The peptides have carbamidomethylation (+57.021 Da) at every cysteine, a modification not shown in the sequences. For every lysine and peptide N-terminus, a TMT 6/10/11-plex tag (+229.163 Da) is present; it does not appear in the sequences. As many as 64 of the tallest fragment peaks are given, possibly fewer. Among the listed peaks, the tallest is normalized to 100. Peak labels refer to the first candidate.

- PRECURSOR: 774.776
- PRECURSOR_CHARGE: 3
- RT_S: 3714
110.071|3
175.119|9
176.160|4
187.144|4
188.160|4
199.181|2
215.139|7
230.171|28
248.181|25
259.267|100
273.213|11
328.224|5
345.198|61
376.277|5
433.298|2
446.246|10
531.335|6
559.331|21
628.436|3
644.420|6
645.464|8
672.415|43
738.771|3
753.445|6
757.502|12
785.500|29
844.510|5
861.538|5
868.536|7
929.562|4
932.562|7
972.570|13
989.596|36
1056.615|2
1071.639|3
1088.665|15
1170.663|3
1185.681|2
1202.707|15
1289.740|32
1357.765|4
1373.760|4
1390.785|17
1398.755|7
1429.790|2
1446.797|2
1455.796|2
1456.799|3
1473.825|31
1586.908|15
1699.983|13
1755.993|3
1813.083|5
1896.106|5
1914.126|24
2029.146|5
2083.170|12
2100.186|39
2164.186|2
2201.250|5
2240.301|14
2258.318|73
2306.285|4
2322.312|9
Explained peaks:
175.12,y1
645.46,y3
861.54,y5
989.60,y7
1088.67,y8
1202.71,y9
1289.74,y10
1390.79,y11
345.20,b1
446.25,b2
559.33,b3
672.42,b4
785.50,b5
628.44,y3-NH3
844.51,y5-NH3
972.57,y7-NH3
1071.64,y8-NH3
1185.68,y9-NH3
1373.76,y11-NH3
1473.83,y12-CH4SO
1586.91,y13-CH4SO
1813.08,y15-CH4SO
1914.13,y16-CH4SO
868.54,b6-CH4SO
1056.62,b8-CH4SO
1170.66,b9-CH4SO
531.34,a3
644.42,a4
757.50,a5
753.45,p-CH4SO+++
2322.31,p
328.22,TIL internal
230.17,intact tag
Likeliest peptide: N[+0.9840]TILIM[+15.9949]TSNVGASELKR (near certain)
Monoisotopic mass: 2321.3030 Da
Matched intensity: 57%
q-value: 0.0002
From protein: Negative regulator of genetic competence ClpC/MecB (clpC, P37571)
Organism: Bacillus subtilis
Observed mass: 2321.306 Da
Stretches of unproven order: G11-A12, S13-E14, L15-K16

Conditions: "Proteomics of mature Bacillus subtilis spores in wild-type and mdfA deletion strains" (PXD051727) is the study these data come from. The sample analysed here came from Bacillus subtilis PY79. Recorded for this sample: strain: PY79; material: mature spores; extract: high pH reversed-phase peptide fraction; fraction: 6. Cleaved with trypsin. MS/MS acquired on Orbitrap Fusion.